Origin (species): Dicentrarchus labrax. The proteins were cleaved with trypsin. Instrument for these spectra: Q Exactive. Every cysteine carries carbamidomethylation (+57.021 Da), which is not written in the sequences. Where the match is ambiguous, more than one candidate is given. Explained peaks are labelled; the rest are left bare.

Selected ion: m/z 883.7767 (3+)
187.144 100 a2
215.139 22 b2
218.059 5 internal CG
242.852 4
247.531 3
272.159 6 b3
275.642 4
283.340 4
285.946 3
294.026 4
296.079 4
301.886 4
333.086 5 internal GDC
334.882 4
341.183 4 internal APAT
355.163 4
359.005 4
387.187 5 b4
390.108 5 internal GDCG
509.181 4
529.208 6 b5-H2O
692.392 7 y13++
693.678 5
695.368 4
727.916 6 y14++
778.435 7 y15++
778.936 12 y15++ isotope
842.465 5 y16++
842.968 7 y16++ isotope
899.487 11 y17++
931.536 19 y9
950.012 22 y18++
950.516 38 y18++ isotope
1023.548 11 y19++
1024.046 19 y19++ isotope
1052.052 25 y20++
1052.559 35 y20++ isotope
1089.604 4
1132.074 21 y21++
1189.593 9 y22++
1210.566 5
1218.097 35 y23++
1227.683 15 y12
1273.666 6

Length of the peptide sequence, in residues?
The peptide is 25 residues long.

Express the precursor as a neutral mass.
First m/z − 1.00728, then × 3: 2648.308 Da.

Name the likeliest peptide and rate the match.
TLGDCGFTNQTARPQAPATVGLAFR
Estimated confidence: confident
Could also be: none found

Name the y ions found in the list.
y9, y12, y13, y14, y15, y16, y17, y18, y19, y20, y21, y22 and y23.

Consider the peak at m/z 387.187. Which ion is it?
That peak, m/z 387.187, is b4: the first 4 residues (TLGD), charge 1+.

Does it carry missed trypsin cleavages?
No missed cleavages.

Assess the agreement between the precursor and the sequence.
Theoretical m/z 883.7782; mass error -1.8 ppm.